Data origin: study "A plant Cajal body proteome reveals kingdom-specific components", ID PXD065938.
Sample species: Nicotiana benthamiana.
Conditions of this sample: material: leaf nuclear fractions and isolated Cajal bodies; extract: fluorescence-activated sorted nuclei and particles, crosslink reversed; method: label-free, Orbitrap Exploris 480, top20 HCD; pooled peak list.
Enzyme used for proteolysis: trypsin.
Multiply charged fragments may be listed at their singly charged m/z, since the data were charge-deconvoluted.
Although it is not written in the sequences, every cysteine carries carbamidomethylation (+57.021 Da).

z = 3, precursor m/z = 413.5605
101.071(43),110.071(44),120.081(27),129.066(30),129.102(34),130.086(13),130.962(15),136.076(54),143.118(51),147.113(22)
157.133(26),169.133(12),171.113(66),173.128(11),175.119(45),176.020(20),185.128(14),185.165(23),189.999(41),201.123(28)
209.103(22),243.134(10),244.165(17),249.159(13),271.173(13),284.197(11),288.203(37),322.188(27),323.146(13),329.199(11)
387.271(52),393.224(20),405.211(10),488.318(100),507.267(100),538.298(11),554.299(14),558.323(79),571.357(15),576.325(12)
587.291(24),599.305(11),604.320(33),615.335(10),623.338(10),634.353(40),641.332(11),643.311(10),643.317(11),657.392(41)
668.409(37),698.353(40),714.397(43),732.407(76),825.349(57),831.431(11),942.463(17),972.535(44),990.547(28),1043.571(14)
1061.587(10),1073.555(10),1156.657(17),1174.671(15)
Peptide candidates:
* LAHANPM(ox)TVLR [confident, 99%]
PTMs: oxidation on M7
Molecular formula: C53H91N17O15S
Calculated mass: 1237.6601 Da
Mass error: -0.4 ppm
Cleavages seen: 9 of 10
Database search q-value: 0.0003
Assigned peaks: {"immonium H": 110.071, "a2": 157.133, "y1": 175.119, "b2": 185.128, "y2-NH3": 271.173, "y2": 288.203, "b3": 322.188, "int HAN": 323.146, "y3": 387.271, "b4": 393.224, "y4": 488.318, "b5": 507.267, "y5-CH4SO": 571.357, "a6": 576.325, "b6-NH3": 587.291, "b6": 604.320, "y6-CH4SO": 668.409, "y6-H2O": 714.397, "y6": 732.407, "y9-CH4SO": 990.547, "y10-CH4SO": 1061.587}